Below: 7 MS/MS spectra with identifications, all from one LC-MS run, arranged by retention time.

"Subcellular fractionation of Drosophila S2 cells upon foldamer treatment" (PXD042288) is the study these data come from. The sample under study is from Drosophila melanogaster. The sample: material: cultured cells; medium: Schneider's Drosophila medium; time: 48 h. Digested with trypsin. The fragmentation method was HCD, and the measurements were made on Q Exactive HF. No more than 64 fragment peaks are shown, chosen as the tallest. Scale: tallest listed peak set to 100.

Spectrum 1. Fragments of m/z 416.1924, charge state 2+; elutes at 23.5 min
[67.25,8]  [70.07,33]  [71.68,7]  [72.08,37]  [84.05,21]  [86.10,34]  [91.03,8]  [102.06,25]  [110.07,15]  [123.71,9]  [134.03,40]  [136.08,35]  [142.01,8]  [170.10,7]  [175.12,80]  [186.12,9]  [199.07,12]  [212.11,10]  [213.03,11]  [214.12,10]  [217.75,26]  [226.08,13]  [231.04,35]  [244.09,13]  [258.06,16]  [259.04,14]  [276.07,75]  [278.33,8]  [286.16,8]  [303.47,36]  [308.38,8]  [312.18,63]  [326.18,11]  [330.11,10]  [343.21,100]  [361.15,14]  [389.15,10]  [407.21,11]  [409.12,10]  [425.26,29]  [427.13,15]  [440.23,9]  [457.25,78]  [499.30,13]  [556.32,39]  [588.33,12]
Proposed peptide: C[+58.0055]NVNPAR (0.90)
Labelled peaks: 70.07 = immonium P | 72.08 = immonium V | 134.03 = a1 | 175.12 = y1 | 186.12 = int NV-CO | 212.11 = int NP | 214.12 = int NV | 258.06 = b2-H2O | 259.04 = b2-NH3 | 276.07 = b2 | 326.18 = y3-NH3 | 343.21 = y3 | 440.23 = y4-NH3 | 457.25 = y4 | 556.32 = y5

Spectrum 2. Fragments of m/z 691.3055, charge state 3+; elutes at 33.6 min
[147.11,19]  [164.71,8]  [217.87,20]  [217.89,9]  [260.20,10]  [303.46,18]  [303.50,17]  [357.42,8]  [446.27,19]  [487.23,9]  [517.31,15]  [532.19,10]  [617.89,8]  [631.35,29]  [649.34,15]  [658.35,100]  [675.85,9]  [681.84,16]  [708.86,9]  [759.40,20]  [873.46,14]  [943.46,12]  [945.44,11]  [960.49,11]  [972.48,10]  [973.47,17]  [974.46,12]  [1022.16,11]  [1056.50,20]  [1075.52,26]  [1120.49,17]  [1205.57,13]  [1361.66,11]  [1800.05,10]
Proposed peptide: GSM(+15.99)GTTADIM(+15.99)DSNQNASLAR (0.90)
Modifications: oxidation on M3 and oxidation on M10; Molecular formula: C79H134N26O35S2; Theoretical neutral mass: 2070.8946 Da; Precursor mass error: +0.0 ppm
Labelled peaks: 446.27 = y4 | 517.31 = y5 | 631.35 = y6 | 759.40 = y7 | 873.46 = y8 | 943.46 = y9-NH3 | 960.49 = y9 | 1075.52 = y10

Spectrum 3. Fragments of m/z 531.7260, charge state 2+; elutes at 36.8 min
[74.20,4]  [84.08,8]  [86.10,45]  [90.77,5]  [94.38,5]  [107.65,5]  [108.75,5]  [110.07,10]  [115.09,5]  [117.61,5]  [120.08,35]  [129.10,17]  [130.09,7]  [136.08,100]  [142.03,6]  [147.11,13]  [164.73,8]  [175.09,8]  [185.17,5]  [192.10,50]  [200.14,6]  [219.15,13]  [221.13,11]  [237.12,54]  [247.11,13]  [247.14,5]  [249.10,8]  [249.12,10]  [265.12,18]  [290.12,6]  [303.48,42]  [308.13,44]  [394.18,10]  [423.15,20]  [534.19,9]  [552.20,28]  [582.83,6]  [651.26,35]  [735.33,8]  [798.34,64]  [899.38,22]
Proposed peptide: YTFVEDC[+58.0055]K (0.90)
Labelled peaks: 84.08 = immonium K-NH3 | 120.08 = immonium F | 129.10 = y1-H2O | 130.09 = y1-NH3 | 136.08 = immonium Y | 147.11 = y1 | 219.15 = int FV-CO | 221.13 = int TF-CO | 237.12 = a2 | 247.11 = b2-H2O | 247.14 = int FV | 249.12 = int TF | 265.12 = b2 | 290.12 = y2-H2O | 308.13 = y2 | 394.18 = b3-H2O | 423.15 = y3 | 534.19 = y4-H2O | 552.20 = y4 | 651.26 = y5 | 798.34 = y6 | 899.38 = y7

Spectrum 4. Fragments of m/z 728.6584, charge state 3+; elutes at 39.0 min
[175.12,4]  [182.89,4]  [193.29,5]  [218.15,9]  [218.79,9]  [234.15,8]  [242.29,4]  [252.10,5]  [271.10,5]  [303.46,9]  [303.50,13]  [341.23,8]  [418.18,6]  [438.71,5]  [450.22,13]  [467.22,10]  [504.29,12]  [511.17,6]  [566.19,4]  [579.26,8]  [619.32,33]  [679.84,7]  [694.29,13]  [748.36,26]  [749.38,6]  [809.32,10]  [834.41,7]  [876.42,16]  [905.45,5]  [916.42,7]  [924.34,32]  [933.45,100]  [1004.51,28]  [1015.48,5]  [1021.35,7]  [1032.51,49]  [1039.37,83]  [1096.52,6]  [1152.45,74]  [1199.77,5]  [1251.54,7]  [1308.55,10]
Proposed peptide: RALYDEQGVIDDDDESESK (0.99)
Modifications: none; Molecular formula: C89H138N24O40; Theoretical neutral mass: 2182.9502 Da; Precursor mass error: +1.4 ppm
Labelled peaks: 234.15 = y2 | 341.23 = b3 | 438.71 = b7 2+ | 450.22 = y4 | 467.22 = b8 2+ | 504.29 = b4 | 579.26 = y5 | 619.32 = b5 | 694.29 = y6 | 748.36 = b6 | 809.32 = y7 | 876.42 = b7 | 905.45 = a8 | 916.42 = b8-NH3 | 924.34 = y8 | 933.45 = b8 | 1015.48 = b9-NH3 | 1032.51 = b9 | 1039.37 = y9 | 1152.45 = y10 | 1308.55 = y12

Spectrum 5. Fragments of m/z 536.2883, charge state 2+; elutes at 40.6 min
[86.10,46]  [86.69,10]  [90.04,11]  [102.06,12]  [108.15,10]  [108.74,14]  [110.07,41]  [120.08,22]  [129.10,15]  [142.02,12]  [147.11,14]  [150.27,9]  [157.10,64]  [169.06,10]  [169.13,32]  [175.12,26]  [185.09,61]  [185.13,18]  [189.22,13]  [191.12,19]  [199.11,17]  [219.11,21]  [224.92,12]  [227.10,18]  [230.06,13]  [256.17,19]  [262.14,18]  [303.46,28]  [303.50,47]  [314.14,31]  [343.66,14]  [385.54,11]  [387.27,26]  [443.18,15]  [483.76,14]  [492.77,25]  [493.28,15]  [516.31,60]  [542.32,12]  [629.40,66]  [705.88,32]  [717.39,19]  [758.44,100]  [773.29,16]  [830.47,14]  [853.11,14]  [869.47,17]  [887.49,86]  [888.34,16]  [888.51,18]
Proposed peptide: SPEEIEVLR (0.99)
Modifications: none; Molecular formula: C46H78N12O17; Theoretical neutral mass: 1070.5608 Da; Precursor mass error: +1.2 ppm
Labelled peaks: 86.10 = immonium L/I | 102.06 = immonium E | 157.10 = a2 | 175.12 = y1 | 185.09 = b2 | 199.11 = int PE-CO | 227.10 = int PE | 314.14 = b3 | 387.27 = y3 | 443.18 = b4 | 483.76 = y8-H2O 2+ | 492.77 = y8 2+ | 516.31 = y4 | 629.40 = y5 | 758.44 = y6 | 869.47 = y7-H2O | 887.49 = y7

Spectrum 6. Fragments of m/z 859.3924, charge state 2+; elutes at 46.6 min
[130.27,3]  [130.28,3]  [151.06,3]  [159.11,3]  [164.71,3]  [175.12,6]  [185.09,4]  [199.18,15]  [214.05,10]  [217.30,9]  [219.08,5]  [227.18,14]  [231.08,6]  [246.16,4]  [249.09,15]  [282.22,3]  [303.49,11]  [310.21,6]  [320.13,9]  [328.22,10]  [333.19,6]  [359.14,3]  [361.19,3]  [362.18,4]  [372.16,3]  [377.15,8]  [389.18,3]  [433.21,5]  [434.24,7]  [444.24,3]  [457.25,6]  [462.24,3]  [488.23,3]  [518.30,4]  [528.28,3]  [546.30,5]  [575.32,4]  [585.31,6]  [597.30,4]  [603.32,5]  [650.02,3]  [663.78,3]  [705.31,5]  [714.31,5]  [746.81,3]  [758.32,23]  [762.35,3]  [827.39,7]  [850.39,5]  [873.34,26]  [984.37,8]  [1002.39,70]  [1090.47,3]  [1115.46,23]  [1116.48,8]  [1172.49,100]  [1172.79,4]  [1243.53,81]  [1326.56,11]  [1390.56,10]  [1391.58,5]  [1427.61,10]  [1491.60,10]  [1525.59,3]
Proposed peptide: LLTM[+15.9949]AGIEDC[+58.0055]YTSAR (0.90)
Labelled peaks: 175.12 = y1 | 199.18 = a2 | 219.08 = int M[+15.9949]A | 227.18 = b2 | 231.08 = int TM[+15.9949]-H2O | 246.16 = y2 | 249.09 = int TM[+15.9949] | 310.21 = b3-H2O | 320.13 = int TM[+15.9949]A | 328.22 = b3 | 333.19 = y3 | 362.18 = int LTM[+15.9949] | 377.15 = int TM[+15.9949]AG | 389.18 = int M[+15.9949]AGI | 433.21 = int LTM[+15.9949]A | 434.24 = y4 | 457.25 = b4-H2O | 518.30 = a5 | 528.28 = b5-H2O | 546.30 = b5 | 575.32 = a6 | 585.31 = b6-H2O | 597.30 = y5 | 603.32 = b6 | 758.32 = y6 | 827.39 = parent-CH4SO 2+ | 850.39 = parent-H2O 2+ | 873.34 = y7 | 984.37 = y8-H2O | 1002.39 = y8 | 1115.46 = y9 | 1172.49 = y10 | 1243.53 = y11 | 1326.56 = y12-CH4SO | 1390.56 = y12 | 1427.61 = y13-CH4SO | 1491.60 = y13

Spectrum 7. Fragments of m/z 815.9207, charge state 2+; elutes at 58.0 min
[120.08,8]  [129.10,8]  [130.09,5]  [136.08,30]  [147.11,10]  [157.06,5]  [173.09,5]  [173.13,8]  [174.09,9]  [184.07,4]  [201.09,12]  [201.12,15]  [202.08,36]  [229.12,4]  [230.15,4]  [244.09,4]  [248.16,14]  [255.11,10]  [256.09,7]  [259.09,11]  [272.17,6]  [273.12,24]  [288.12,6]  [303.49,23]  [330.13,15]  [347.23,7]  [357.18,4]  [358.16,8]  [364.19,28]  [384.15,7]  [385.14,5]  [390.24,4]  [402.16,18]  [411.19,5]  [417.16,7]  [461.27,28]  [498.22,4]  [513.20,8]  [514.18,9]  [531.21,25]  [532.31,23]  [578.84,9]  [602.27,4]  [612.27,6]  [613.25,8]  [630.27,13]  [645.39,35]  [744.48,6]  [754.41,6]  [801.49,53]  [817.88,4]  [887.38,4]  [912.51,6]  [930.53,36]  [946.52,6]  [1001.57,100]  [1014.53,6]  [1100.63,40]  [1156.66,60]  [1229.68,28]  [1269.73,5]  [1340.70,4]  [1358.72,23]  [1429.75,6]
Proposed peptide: NSAEEVAEGVLANVTK (0.99)
Modifications: none; Molecular formula: C68H115N19O27; Theoretical neutral mass: 1629.8210 Da; Precursor mass error: +3.6 ppm
Labelled peaks: 129.10 = y1-H2O | 130.09 = y1-NH3 | 147.11 = y1 | 173.09 = int AE-CO | 173.13 = int VT-CO | 174.09 = a2 | 184.07 = b2-H2O | 201.09 = int AE | 201.12 = int VT | 202.08 = b2 | 229.12 = int EV | 230.15 = y2-H2O | 248.16 = y2 | 255.11 = b3-H2O | 256.09 = b3-NH3 | 259.09 = int EE | 273.12 = b3 | 288.12 = int SAE | 330.13 = int AEE | 347.23 = y3 | 357.18 = int VAEG | 358.16 = int EEV | 384.15 = b4-H2O | 385.14 = b4-NH3 | 402.16 = b4 | 417.16 = int SAEE | 461.27 = y4 | 513.20 = b5-H2O | 514.18 = b5-NH3 | 531.21 = b5 | 532.31 = y5 | 612.27 = b6-H2O | 613.25 = b6-NH3 | 630.27 = b6 | 645.39 = y6 | 801.49 = y8 | 887.38 = b9 | 912.51 = y9-H2O | 930.53 = y9 | 1001.57 = y10 | 1100.63 = y11 | 1229.68 = y12 | 1340.70 = y13-H2O | 1358.72 = y13 | 1429.75 = y14